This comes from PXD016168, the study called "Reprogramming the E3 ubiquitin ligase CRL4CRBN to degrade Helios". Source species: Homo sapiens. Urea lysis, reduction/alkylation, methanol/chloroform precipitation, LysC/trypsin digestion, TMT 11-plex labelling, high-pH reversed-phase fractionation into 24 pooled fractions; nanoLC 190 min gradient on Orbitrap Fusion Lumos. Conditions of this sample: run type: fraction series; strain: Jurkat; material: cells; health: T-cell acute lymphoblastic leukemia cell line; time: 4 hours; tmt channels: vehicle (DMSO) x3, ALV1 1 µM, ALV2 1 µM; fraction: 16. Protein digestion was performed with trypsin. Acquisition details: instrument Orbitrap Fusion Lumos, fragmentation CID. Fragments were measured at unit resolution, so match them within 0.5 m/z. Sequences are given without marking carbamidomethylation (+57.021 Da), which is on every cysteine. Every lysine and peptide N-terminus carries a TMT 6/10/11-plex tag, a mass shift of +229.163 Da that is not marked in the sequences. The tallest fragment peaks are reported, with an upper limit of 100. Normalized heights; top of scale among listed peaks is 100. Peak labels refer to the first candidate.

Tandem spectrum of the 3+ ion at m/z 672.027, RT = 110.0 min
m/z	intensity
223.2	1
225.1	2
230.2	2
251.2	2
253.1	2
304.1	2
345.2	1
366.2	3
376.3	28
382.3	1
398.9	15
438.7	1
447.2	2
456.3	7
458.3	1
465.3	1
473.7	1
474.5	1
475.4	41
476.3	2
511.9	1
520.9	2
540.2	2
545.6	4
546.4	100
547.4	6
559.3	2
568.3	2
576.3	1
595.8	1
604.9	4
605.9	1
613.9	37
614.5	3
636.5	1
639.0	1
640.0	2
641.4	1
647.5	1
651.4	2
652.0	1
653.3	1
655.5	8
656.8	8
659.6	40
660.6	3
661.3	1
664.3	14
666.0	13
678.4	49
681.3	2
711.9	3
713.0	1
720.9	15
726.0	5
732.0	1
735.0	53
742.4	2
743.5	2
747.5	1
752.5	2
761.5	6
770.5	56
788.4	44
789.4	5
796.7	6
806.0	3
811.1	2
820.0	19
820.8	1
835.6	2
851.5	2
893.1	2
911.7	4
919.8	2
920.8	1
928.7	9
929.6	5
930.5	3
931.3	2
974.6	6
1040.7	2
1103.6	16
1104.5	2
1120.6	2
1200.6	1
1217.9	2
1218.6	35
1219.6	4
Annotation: 376.3 (y1 +K) | 475.4 (y2 +V) | 546.4 (y3 +A) | 659.6 (y4 +L) | 796.7 (y5 +H) | 398.9 (y5^2) | 911.7 (y6 +D) | 456.3 (y6^2) | 613.9 (y8^2 +WE) | 835.6 (y12^2) | 559.3 (b3 +N(deam)LT) | 788.4 (b5 +ND) | 974.6 (b6 +W) | 1103.6 (b7 +E) | 1218.6 (b8 +D) | 678.4 (b9^2 +H) | 735.0 (b10^2 +L) | 820.0 (b12^2 +AV) | 604.9 (y8-H2O^2) | 655.5 (b4-H2O) | 726.0 (b10-H2O^2) | 761.5 (b11-H2O^2) | 770.5 (b11^2 or b5-H2O) | 666.0 (parent-H2O^3) | 476.3 (y2+i) | 547.4 (y3+i) | 660.6 (y4+i) | 789.4 (b5+i) | 1104.5 (b7+i) | 1219.6 (b8+i)
Top hit: N(deam)LTNDWEDHLAVK - high, 98%
PTMs: deamidation on N1; Molecular formula: C84[13C]8H142N20[15N]2O28; Calculated mass: 2013.0573 Da; Matched intensity: 81%; Backbone bonds with an ion: 10 of 12; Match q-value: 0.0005; Observed mass: 2013.059 Da; Order not shown by the fragments: L2-T3, N4-D5